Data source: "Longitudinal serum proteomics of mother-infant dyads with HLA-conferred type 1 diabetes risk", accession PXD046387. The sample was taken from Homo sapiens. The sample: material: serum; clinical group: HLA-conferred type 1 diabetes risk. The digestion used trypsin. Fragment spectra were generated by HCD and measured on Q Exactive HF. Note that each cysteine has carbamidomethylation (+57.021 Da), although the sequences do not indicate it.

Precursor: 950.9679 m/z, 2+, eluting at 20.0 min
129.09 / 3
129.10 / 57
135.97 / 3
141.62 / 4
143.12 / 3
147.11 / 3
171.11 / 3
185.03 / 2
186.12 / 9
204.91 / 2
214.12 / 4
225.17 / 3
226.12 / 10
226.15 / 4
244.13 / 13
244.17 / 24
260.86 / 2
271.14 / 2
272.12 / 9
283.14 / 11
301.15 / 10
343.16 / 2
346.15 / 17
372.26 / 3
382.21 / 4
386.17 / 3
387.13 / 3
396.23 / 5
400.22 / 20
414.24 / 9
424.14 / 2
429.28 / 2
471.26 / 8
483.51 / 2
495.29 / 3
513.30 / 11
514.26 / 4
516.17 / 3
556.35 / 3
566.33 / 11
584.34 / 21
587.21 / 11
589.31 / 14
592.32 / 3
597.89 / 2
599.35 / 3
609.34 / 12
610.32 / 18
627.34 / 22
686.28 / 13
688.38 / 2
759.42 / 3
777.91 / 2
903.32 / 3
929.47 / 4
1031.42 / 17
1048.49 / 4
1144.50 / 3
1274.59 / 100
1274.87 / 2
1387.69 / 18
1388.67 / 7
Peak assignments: 147.11 [y1]; 244.17 [y2]; 372.26 [y3]; 429.28 [y4]; 589.31 [y5]; 688.38 [y6]; 759.42 [y7]; 1048.49 [y9]; 1274.59 [y11]; 1387.69 [y12]; 214.12 [b2]; 271.14 [b3]; 386.17 [b4]; 514.26 [b5]; 627.34 [b6]; 129.10 [y1-H2O]; 226.15 [y2-H2O]; 609.34 [b6-H2O]; 610.32 [b6-NH3]; 186.12 [a2]; 599.35 [a6]; 143.12 [int AV-CO]; 171.11 [int AV]; 244.13 [int DK]; 272.12 [int VGD]; 301.15 [int GDK]; 346.15 [int CGK]; 387.13 [int PEC]; 400.22 [int VGDK]; 414.24 [int GDKL]; 516.17 [int PECE]; 587.21 [int PECEA]
ID: [Carbamyl]-AVGDKLPECEAVCGKPK, probability 85%; else something unlisted, probability 15%
Formula: C79H133N23O27S2 | Theoretical neutral mass: 1899.9183 Da | Error: +1.6 ppm | Share of listed intensity explained: 71% | Residues the ladder does not order: A1-V2, P7-E8, C9-E10